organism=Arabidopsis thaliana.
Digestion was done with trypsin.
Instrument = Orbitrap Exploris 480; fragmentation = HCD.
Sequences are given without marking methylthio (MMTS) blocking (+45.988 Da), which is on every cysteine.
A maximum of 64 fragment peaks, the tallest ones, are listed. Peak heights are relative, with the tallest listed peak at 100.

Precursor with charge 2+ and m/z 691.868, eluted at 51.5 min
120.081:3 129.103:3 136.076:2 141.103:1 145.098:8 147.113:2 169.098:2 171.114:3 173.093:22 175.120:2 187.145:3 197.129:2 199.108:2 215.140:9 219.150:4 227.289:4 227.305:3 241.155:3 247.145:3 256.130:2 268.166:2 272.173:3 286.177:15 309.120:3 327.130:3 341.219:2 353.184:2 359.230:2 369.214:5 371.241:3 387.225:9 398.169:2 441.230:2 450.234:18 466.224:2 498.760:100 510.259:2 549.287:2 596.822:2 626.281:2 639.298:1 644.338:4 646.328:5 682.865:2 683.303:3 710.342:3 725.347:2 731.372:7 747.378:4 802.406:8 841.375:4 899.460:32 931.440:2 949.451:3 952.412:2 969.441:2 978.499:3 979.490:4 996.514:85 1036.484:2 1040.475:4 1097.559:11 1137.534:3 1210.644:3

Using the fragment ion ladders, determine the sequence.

For the precursor at m/z 691.868 in charge state 2+, the neutral mass is 1381.721 Da.

y series, C-terminal end first, starting from the mass of water plus a proton (19.018):
y1 175.120: +156.102 = R
y2 272.173: +97.053 = P
y3 371.241: +99.068 = V
y? 644.338: +273.097 = possibly S + W (order not shown)
y? 731.372: +87.034 = S
y? 802.406: +71.034 = A
y? 899.460: +97.054 = P
y? 996.514: +97.054 = P
y? 1097.559: +101.045 = T
y? 1210.644: +113.085 = L/I
Difference between MH+ and the last y ion: 172.08 = possibly A + T (order not shown)

b series, read from the N-terminus, starting from a proton (1.007):
b2 173.093: +172.086 = possibly A + T (order not shown)
b3 286.177: +113.084 = L/I
b4 387.225: +101.048 = T

That gives <172.086>LTPPAS<273.097>VPR; these steps do not settle the rest. L = Leu or Ile.

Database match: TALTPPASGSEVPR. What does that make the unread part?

TA weighs 172.085, for the gap of 172.086.
GSE weighs 273.096, for the gap of 273.097.
Whole peptide: calculated 1381.720 Da, measured 1381.721.

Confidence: confident
Annotation: internal PA-28 at 141.103; a2 at 145.098; internal PA at 169.098; internal TP-28 at 171.114; b2 at 173.093; y1 at 175.120; internal LT-28 at 187.145; internal VP at 197.129; internal TP at 199.108; internal LT at 215.140; internal PAS at 256.130; b3-18 at 268.166; y2 at 272.173; b3 at 286.177; internal PPAS at 353.184; a4 at 359.230; b4-18 at 369.214; y3 at 371.241; b4 at 387.225; y9-18^2 at 441.230; y9^2 at 450.234; y10^2 at 498.760; y11^2 at 549.287; y12-18^2 at 596.822; y6 at 644.338; parent-18^2 at 682.865; y7 at 731.372; y8 at 802.406; y9 at 899.460; y10-18 at 978.499; y10-17 at 979.490; y10 at 996.514; y11 at 1097.559; y12 at 1210.644